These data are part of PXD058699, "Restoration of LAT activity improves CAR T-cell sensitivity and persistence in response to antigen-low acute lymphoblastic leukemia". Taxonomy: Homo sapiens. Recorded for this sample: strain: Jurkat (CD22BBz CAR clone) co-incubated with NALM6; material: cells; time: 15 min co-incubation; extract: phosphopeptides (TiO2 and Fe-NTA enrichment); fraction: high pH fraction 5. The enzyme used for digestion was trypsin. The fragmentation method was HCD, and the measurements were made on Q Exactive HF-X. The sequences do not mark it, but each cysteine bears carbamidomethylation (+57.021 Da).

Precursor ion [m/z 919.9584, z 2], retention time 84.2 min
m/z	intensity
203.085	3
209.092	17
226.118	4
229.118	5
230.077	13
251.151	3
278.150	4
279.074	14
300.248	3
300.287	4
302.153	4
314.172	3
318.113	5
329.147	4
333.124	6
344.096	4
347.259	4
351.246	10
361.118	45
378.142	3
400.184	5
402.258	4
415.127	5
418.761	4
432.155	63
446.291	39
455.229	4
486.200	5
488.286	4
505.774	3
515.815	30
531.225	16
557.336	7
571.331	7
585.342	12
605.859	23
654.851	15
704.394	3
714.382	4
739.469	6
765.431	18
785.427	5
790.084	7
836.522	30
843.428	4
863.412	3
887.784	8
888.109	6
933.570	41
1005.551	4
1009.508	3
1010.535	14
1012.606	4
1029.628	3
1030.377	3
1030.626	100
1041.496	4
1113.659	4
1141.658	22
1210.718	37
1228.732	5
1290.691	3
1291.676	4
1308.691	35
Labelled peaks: 446.291 = y4 | 739.469 = y7 | 836.522 = y8 | 418.761 = y8^2+ | 933.570 = y9 | 1030.626 = y10 | 515.815 = y10^2+ | 1308.691 = y12 | 654.851 = y12^2+ | 230.077 = b2 | 361.118 = b3 | 432.155 = b4 | 531.225 = b5 | 1012.606 = y10-H2O | 1113.659 = y11-H3PO4 | 557.336 = y11-H3PO4^2+ | 1210.718 = y12-H3PO4 | 1290.691 = y12-H2O | 1291.676 = y12-NH3 | 605.859 = y12-H3PO4^2+ | 415.127 = b4-NH3 | 333.124 = a3 | 203.085 = internal MA | 279.074 = internal PT[+79.9663] | 302.153 = internal MAV | 318.113 = internal DMA | 378.142 = internal VPT[+79.9663] | 488.286 = internal PPPPV | 585.342 = internal PPPPPV
What it could be:
1. NDMAVPT[+79.9663]PPPPPVPPTK[+4.0251] (prob. 99%)
Mods: phosphorylation on T7 and a SILAC label on K17
Bond coverage: 9 of 16
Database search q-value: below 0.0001
Species: Homo sapiens
Residues whose order the peaks leave open: N1-D2, P6-T7, P11-V13, P14-K17